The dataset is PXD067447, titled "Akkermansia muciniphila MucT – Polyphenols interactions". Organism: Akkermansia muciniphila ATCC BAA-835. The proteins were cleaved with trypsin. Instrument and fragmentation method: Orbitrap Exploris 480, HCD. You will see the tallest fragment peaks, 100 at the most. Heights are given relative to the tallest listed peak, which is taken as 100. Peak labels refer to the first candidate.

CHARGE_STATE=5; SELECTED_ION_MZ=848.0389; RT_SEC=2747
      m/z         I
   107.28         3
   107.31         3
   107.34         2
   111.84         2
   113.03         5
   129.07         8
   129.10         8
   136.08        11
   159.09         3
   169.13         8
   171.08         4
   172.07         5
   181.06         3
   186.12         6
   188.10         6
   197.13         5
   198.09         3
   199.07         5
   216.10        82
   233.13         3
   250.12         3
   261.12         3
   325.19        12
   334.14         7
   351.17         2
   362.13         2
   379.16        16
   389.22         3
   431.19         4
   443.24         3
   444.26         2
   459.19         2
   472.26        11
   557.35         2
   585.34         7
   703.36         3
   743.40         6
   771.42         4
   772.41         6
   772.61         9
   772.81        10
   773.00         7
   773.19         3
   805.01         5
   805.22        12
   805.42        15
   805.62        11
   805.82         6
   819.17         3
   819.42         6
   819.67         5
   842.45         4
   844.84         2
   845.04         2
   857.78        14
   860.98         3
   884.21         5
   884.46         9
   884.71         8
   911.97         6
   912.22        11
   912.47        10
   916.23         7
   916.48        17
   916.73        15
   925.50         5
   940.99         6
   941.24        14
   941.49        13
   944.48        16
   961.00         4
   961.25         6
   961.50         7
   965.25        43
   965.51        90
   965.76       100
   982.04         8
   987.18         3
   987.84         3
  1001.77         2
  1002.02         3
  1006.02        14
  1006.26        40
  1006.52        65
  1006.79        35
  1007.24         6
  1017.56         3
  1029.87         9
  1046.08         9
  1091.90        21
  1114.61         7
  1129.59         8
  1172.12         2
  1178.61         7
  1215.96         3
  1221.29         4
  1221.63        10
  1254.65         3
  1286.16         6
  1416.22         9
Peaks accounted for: {"y(14)++": 860.98, "y(15)++ +E": 925.50, "y(16)++ +I": 982.04, "y(17)++ +A": 1017.56, "y(18)++ +G": 1046.08, "y(19)++ +H": 1114.61, "y(19)+++": 743.40, "y(20)++ +D": 1172.12, "y(22)++ +PM": 1286.16, "y(22)+++": 857.78, "y(24)++ +PY": 1416.22, "y(24)+++": 944.48, "y(25)+++ +K": 987.18, "y(27)+++ +AG": 1029.87, "y(29)+++ +IW": 1129.59, "y(30)+++ +F": 1178.61, "y(31)+++ +Q": 1221.29, "y(33)^5 +PV": 772.41, "b(2) +TN": 216.10, "b(3) +Y": 379.16, "b(2)-H2O": 198.09, "b(2)-NH3": 199.07, "b(3)-NH3": 362.13, "b(4)-NH3": 459.19, "a(2)": 188.10, "a(3)": 351.17, "int(PVQ)": 325.19, "int(QFI)": 389.22, "int(WAGK)": 443.24, "int(PVQF)": 472.26, "int(PVQFI)": 585.34, "int(PVQFIW)": 771.42, "imm. Y": 136.08, "imm. W": 159.09, "y(33)^5 13C": 772.61, "y(33)^5 13C2": 772.81, "y(33)^5 13C3": 773.00, "y(31)+++ 13C": 1221.63}
Peptide matches:
#1 TNYPVQFIWAGKPYPMDHGAIEIFNRLNDLTAKYPR 0.90
Theoretical neutral mass: 4235.1415 Da; Intensity explained: 31%; Bonds covered: 16 of 35; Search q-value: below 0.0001; Source protein: Alpha-glucan phosphorylase (Amuc_0235, B2UMC9); Position in protein: 381-416; Neutral mass: 4235.158 Da